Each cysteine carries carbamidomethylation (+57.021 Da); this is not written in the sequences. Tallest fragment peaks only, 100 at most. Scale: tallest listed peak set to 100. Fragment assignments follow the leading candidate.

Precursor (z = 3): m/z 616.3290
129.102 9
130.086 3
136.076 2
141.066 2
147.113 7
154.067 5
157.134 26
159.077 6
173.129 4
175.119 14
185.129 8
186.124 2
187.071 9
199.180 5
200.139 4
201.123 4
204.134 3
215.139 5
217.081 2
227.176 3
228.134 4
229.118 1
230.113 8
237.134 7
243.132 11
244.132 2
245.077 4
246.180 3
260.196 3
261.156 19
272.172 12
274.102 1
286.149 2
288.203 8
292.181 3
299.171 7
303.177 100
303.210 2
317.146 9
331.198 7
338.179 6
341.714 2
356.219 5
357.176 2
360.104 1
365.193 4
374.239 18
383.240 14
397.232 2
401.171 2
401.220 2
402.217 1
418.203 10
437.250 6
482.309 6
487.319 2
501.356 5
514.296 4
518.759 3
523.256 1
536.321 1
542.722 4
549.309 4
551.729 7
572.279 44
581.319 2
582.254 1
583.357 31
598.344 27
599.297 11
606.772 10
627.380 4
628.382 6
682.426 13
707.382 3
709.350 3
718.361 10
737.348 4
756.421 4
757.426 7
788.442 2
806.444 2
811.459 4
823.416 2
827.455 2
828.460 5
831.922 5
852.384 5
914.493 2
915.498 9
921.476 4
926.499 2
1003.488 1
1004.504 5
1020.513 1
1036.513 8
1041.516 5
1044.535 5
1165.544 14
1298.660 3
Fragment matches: 129.102 -> y1-H2O, 130.086 -> y1-NH3, 147.113 -> y1, 157.134 -> a2, 185.129 -> b2, 246.180 -> y2, 292.181 -> y5++, 299.171 -> b3, 338.179 -> int(TVH), 341.714 -> y6++, 360.104 -> int(DDE), 365.193 -> int(NIH), 383.240 -> y3, 397.232 -> y7-H2O++, 437.250 -> int(VTVH), 482.309 -> y4, 518.759 -> b10++, 549.309 -> b5, 583.357 -> y5, 682.426 -> y6, 707.382 -> b7, 709.350 -> y13-H2O++, 718.361 -> y13++, 788.442 -> b8-H2O, 806.444 -> b8, 811.459 -> y7, 823.416 -> y15-NH3++, 831.922 -> y15++, 921.476 -> b9, 926.499 -> y8, 1036.513 -> b10, 1041.516 -> y9, 1165.544 -> b11, 1298.660 -> y12
Top hit: AINIHGTVDDEVTVHVK
Match confidence: 0.99
Elemental formula: C80H131N23O27 | Bond coverage: 14 of 16 | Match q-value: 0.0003 | Precursor neutral mass: 1845.965 Da

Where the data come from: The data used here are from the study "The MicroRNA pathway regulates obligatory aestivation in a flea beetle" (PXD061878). The sample was prepared from Psylliodes chrysocephalus. The sample: material: whole body, adult females (pool of 4). enzyme=trypsin. How were the spectra acquired? On Q Exactive, using HCD.